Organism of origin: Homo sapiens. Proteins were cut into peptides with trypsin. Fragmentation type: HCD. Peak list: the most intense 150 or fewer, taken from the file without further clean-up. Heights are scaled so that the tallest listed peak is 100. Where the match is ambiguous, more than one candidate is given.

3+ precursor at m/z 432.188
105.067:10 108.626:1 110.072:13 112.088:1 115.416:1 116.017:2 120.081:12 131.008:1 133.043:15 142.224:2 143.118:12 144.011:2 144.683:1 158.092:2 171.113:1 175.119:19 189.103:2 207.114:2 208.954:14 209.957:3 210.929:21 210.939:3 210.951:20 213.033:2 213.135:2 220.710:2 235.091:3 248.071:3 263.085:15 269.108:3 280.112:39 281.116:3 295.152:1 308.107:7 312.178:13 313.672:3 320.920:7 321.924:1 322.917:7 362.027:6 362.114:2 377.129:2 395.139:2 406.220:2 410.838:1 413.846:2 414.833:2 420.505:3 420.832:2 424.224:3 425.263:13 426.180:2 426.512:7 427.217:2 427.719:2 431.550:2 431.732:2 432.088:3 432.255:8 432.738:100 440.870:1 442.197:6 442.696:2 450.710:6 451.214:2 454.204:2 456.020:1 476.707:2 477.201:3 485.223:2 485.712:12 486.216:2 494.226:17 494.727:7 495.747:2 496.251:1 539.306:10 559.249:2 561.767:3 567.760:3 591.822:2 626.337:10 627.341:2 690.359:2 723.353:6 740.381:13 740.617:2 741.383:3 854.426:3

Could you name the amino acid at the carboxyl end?
R, that is, arginine.

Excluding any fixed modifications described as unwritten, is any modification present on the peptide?
Yes, list carbamidomethylation on C1 and carbamidomethylation on C4.

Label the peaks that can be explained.
175.119: y1 +R | 312.178: y2 +H | 425.263: y3 +L | 213.135: y3^2+ | 539.306: y4 +N | 626.337: y5 +S | 313.672: y5^2+ | 740.381: y6 +N | 450.710: y7^2+ +C(+57.02) | 494.226: y8^2+ +S | 567.760: y9^2+ +F | 308.107: b2 +C(+57.02)F | 395.139: b3 +S | 158.092: y1-NH3 | 295.152: y2-NH3 | 723.353: y6-NH3 | 442.197: y7-NH3^2+ | 485.223: y8-H2O^2+ | 485.712: y8-NH3^2+ | 559.249: y9-NH3^2+ | 377.129: b3-H2O | 133.043: a1 | 280.112: a2 | 426.180: precursor-H2O^3+ | 426.512: precursor-NH3^3+ | 248.071: int SC(+57.02) | 362.114: int SC(+57.02)N | 110.072: H immonium | 112.088: R-NH3 immonium | 120.081: F immonium | 281.116: a2 isotope | 442.696: y7-NH3^2+ isotope | 451.214: y7^2+ isotope | 486.216: y8-NH3^2+ isotope | 494.727: y8^2+ isotope | 627.341: y5 isotope | 741.383: y6 isotope

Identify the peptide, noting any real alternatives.
C(+57.02)FSC(+57.02)NSNLHR - 0.99